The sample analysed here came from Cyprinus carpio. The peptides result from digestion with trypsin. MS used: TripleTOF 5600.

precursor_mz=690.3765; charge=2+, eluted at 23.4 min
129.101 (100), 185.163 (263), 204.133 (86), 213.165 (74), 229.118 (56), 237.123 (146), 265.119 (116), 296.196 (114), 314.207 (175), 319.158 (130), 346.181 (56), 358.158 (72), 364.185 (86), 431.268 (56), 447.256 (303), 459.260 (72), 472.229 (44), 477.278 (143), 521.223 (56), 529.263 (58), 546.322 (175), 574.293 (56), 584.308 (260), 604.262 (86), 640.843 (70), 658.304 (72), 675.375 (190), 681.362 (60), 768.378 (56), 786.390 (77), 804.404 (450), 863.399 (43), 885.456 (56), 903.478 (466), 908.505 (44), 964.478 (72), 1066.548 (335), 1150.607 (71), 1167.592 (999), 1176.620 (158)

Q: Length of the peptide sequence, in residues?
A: It contains 12 residues.

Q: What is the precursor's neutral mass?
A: A neutral mass of 1378.738 Da follows from (m/z − 1.00728) × 2.

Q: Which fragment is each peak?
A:
129.101 y1-H2O
185.163 a2
204.133 y2
229.118 int(VE)
237.123 int(TY-CO)
265.119 int(TY)
296.196 b3-H2O
314.207 b3
319.158 y3
364.185 int(TYV)
447.256 y4
459.260 b4-H2O
477.278 b4
521.223 int(YVEE)
546.322 y5
584.308 y10^2+
640.843 y11^2+
675.375 y6
681.362 precursor-H2O^2+
786.390 y7-H2O
804.404 y7
885.456 y8-H2O
903.478 y8
1066.548 y9
1167.592 y10
1176.620 b10

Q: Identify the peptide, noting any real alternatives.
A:
- VITYVEEVKDGK - near certain

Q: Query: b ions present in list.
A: b3, b4 and b10.

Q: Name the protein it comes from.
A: Keratin 17 (A0A8C1YY25), residues 414 to 425; number of other genes with the same peptide: 1.

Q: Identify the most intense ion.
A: The m/z 1167.592 peak is y10, meaning the last 10 residues (TYVEEVKDGK), charge 1+.

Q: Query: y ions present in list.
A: y2, y3, y4, y5, y6, y7, y8, y9, y10 and y11.